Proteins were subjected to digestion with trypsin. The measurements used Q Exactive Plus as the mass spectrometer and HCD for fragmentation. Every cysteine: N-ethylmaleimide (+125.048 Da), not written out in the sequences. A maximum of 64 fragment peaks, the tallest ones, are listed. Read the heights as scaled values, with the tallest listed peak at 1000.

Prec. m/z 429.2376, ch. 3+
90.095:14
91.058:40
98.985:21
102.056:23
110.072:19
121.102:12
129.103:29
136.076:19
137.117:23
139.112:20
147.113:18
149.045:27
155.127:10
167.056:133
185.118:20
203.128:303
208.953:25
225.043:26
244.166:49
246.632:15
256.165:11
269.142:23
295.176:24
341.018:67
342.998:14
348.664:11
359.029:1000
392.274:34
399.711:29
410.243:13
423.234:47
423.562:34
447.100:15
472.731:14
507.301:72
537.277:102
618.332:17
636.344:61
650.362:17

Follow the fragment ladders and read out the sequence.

The precursor is at m/z 429.2376, its charge is 3+, and its neutral mass is 1284.691 Da.

y series, reading in from the C-terminus, initial value water plus a proton (19.018):
y1 155.127: +136.109 = K(+8.01)
y(n) 392.274: +237.147 = an unresolved gap
y(n) 507.301: +115.027 = D
y(n) 636.344: +129.043 = E
Subtracting the last y ion from MH+: 649.35 = an unresolved gap

The b ions, taken from the N-terminus, build up from a proton (1.007):
b(n) 295.176: +294.169 = an unresolved gap
b(n) 423.234: +128.058 = Q
b(n) 537.277: +114.043 = N
b(n) 650.362: +113.085 = L/I

What the steps support is <gap 294.169>QNLED<gap 237.147>K(+8.01); they leave the rest open. Each L may be isoleucine.

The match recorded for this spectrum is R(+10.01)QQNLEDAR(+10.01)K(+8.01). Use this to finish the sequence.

R(+10.01)Q accounts for the 294.169 gap (calc. 294.168).
AR(+10.01) accounts for the 237.147 gap (calc. 237.146).
Whole peptide: calculated 1284.689 Da, measured 1284.691.

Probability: 0.99
Labelled peaks:
155.127 → y1 +K(+8.01)
392.274 → y3 +AR(+10.01)
507.301 → y4 +D
636.344 → y5 +E
295.176 → b2 +R(+10.01)Q
423.234 → b3 +Q
537.277 → b4 +N
269.142 → b4^2
650.362 → b5 +L
137.117 → y1-H2O
618.332 → y5-H2O
423.562 → prec-NH3^3
102.056 → immonium E